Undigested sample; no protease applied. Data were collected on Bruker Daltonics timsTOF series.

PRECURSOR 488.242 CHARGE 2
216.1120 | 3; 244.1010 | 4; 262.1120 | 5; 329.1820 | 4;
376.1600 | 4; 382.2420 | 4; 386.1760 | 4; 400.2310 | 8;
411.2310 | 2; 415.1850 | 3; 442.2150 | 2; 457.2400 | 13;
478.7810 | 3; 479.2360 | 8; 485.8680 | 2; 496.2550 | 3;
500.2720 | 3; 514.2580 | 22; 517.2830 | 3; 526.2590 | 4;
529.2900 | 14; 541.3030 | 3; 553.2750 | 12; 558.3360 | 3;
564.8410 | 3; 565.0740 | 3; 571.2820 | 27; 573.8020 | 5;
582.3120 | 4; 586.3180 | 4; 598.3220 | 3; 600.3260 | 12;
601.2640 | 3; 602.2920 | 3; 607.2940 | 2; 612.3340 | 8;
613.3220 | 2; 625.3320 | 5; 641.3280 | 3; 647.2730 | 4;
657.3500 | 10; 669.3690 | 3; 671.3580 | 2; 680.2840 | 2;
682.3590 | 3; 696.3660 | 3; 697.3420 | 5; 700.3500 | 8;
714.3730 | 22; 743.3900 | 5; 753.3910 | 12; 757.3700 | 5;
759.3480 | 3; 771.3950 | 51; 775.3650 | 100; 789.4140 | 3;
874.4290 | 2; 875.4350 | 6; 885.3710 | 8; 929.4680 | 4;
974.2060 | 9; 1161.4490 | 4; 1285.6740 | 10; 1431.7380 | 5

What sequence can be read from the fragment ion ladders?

Neutral mass 974.469 Da (precursor m/z 488.242, 2+).

y ions read from the C-terminal end; the starting point is water plus a proton (19.018):
y2 262.1120: +243.0942 = tentatively D + Q, or E + N, or G + W, order unknown
y? 376.1600: +114.0480 = a mass that would fit N, or G + G
y? 647.2730: +271.1130 = tentatively D + R, order unknown
y? 775.3650: +128.0920 = K
y? 874.4290: +99.0640 = V
Last y ion to whole peptide (MH+): 101.05 = T

b series (read from the N-terminus; start 1.007, a proton):
b? 529.2900: +528.2827 = residues not identified by this step
b? 600.3260: +71.0360 = A
b? 657.3500: +57.0240 = G
b? 714.3730: +57.0230 = G
b? 771.3950: +57.0220 = G
MH+ minus water minus the last b ion: 186.07 = W

Across the two ladders, b 529.2900 to the complement of y 647.2730: 200.08 = tentatively A + E, or C + P, order unknown

From these steps alone: TVK(200.08 Da)AGGGW.

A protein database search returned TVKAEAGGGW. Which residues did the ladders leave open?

AE accounts for the 200.08 gap (calc. 200.080).
Total: 974.482 Da calculated, 974.469 Da from the precursor.

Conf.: 99%
Fragment assignments: {"775.3650": "y8", "771.3950": "b9", "714.3730": "b8", "529.2900": "b5", "753.3910": "b9-H2O", "600.3260": "b6", "657.3500": "b7", "479.2360": "precursor-H2O²⁺", "743.3900": "a9", "697.3420": "b8-NH3", "262.1120": "y2", "757.3700": "y8-H2O", "647.2730": "y7", "244.1010": "y2-H2O", "329.1820": "b7²⁺", "582.3120": "b6-H2O", "382.2420": "b4-H2O", "376.1600": "y4", "696.3660": "b8-H2O", "874.4290": "y9"}